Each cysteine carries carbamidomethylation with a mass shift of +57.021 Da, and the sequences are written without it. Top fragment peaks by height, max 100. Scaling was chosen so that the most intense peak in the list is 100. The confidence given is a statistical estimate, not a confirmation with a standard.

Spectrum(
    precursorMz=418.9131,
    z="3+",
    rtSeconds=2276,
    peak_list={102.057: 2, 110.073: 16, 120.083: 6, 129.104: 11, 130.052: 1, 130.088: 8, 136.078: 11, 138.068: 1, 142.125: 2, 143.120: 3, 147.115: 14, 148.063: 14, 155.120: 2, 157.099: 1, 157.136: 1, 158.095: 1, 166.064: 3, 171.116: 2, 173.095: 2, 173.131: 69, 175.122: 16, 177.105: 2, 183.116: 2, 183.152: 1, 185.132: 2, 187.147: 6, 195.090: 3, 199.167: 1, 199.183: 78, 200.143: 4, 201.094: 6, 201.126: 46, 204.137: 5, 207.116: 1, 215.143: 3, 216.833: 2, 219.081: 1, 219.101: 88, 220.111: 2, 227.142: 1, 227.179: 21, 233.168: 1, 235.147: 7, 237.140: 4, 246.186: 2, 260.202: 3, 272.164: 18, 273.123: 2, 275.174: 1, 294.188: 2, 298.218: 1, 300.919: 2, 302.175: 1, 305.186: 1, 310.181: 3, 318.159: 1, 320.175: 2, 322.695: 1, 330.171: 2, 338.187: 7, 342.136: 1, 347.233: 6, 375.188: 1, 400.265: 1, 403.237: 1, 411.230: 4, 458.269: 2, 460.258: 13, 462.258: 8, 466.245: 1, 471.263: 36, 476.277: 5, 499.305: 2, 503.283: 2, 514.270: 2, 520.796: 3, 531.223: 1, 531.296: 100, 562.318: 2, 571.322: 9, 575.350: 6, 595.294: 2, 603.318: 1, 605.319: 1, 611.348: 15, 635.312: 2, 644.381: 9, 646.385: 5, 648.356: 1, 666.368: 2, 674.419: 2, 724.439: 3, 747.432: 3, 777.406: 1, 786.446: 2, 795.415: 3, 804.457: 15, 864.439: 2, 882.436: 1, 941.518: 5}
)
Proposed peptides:
1. ITVHGTGIESLK (prob. 0.99)
Molecular formula: C55H95N15O18
Error: +15.5 ppm
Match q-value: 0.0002
From protein: 3-phosphoshikimate 1-carboxyvinyltransferase (aroA, A0A2X0RXE0)
Organism: Brochothrix thermosphacta
Order taken from the database: none
Ions assigned: 102.06 is imm(E); 110.07 is imm(H); 129.10 is y1-H2O; 130.09 is y1-NH3; 147.12 is y1; 187.15 is a2; 215.14 is b2; 260.20 is y2; 347.23 is y3; 458.27 is y4-H2O; 462.26 is y9-H2O++; 471.26 is y9++; 476.28 is y4; 520.80 is y10++; 562.32 is y11-H2O++; 571.32 is y11++; 646.39 is y6; 648.36 is b7-H2O; 666.37 is b7; 747.43 is y7; 786.45 is y8-H2O; 804.46 is y8; 941.52 is y9

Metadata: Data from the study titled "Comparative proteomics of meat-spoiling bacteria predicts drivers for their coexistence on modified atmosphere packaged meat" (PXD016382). Recorded for this sample: material: bacterial cells; medium: meat simulation medium; time: exponential growth phase. The digesting enzyme was trypsin. MS2 spectra: HCD, acquired on Q Exactive HF-X.